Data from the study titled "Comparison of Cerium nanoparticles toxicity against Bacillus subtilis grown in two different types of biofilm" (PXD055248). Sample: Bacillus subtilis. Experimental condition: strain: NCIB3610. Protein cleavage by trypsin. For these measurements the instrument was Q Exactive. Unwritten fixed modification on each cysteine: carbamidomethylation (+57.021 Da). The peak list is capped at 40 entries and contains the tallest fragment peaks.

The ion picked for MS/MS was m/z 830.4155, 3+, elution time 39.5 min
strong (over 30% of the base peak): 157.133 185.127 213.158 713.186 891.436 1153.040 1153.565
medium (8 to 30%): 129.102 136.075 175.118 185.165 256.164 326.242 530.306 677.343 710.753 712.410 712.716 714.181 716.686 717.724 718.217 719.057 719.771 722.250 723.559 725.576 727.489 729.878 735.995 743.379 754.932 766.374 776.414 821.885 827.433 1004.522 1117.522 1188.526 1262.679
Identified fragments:
175.118 y1
530.306 y4
677.343 y5
776.414 y6
891.436 y7
1004.522 y8
1117.522 y18++
1153.040 y19++
185.127 b2
256.164 b3
743.379 b13++
712.410 y6-CH4SO
827.433 y7-CH4SO
157.133 a2
136.075 imm(Y)
First choice: LAASLEEHVKEYDIDVM[Oxidation]NLQR
Confidence in the match: probable
Modifications: oxidation on M17 | Elemental formula: C107H173N29O37S | Error: -0.9 ppm | Share of listed intensity explained: 46% | Bond coverage: 8 of 20 | Protein: NADH dehydrogenase (ahpF, P42974) | Protein positions: 265-285 | Taxon: Bacillus subtilis | Measured neutral mass: 2488.225 Da | Residues the ladder does not order: L1-A2, S4-D13, N18-Q20